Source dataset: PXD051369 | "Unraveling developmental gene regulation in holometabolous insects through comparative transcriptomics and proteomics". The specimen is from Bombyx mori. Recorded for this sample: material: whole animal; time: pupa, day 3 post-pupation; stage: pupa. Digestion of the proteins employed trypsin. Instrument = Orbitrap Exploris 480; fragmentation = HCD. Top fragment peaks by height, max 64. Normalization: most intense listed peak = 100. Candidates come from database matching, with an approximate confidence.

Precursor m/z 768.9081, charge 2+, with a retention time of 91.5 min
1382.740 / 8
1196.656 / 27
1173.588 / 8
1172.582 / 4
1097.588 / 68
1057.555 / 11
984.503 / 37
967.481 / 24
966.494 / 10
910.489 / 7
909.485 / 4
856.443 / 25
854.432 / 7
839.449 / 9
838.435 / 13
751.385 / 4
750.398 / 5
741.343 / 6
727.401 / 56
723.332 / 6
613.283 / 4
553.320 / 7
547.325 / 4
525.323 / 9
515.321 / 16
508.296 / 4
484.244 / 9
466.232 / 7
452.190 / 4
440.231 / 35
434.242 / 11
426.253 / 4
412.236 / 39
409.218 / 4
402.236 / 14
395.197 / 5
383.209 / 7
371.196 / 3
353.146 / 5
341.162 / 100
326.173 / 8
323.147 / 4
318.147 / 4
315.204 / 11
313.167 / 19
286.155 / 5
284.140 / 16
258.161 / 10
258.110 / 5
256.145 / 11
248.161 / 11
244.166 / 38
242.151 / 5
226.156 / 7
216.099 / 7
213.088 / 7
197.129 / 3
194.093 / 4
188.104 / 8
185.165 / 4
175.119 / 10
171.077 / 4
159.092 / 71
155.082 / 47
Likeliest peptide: GPWVIQEPDLSAPK
Assignment confidence: very high
Mods: none
Formula: C71H109N17O21
Monoisotopic mass: 1535.7984 Da
Precursor error: +2.1 ppm
Source protein: Carboxylic ester hydrolase (101737366, A0A8R1WMJ4)
Species: Bombyx mori
Neutral mass: 1535.802 Da
Annotation:
1382.740 / 8 "y(12)"
1196.656 / 27 "y(11)"
1173.588 / 8 "?"
1172.582 / 4 "?"
1097.588 / 68 "y(10)"
1057.555 / 11 "?"
984.503 / 37 "y(9)"
967.481 / 24 "y(9)-NH3"
966.494 / 10 "y(9)-H2O"
910.489 / 7 "?"
909.485 / 4 "?"
856.443 / 25 "y(8)"
854.432 / 7 "?"
839.449 / 9 "?"
838.435 / 13 "y(8)-H2O"
751.385 / 4 "?"
750.398 / 5 "?"
741.343 / 6 "?"
727.401 / 56 "y(7)"
723.332 / 6 "?"
613.283 / 4 "?"
553.320 / 7 "b(5)"
547.325 / 4 "?"
525.323 / 9 "a(5)"
515.321 / 16 "y(5)"
508.296 / 4 "?"
484.244 / 9 "y(9)-NH3(2+)"
466.232 / 7 "?"
452.190 / 4 "?"
440.231 / 35 "b(4)"
434.242 / 11 "?"
426.253 / 4 "?"
412.236 / 39 "a(4)"
409.218 / 4 "?"
402.236 / 14 "y(4)"
395.197 / 5 "?"
383.209 / 7 "int PWV"
371.196 / 3 "int IQE"
353.146 / 5 "?"
341.162 / 100 "b(3)"
326.173 / 8 "int PDL"
323.147 / 4 "?"
318.147 / 4 "?"
315.204 / 11 "y(3)"
313.167 / 19 "a(3)"
286.155 / 5 "int WV"
284.140 / 16 "int PW"
258.161 / 10 "int WV-CO"
258.110 / 5 "int QE"
256.145 / 11 "int PW-CO"
248.161 / 11 "?"
244.166 / 38 "y(2)"
242.151 / 5 "int IQ"
226.156 / 7 "y(2)-H2O"
216.099 / 7 "?"
213.088 / 7 "int PD"
197.129 / 3 "?"
194.093 / 4 "?"
188.104 / 8 "?"
185.165 / 4 "?"
175.119 / 10 "?"
171.077 / 4 "?"
159.092 / 71 "imm W"
155.082 / 47 "b(2)"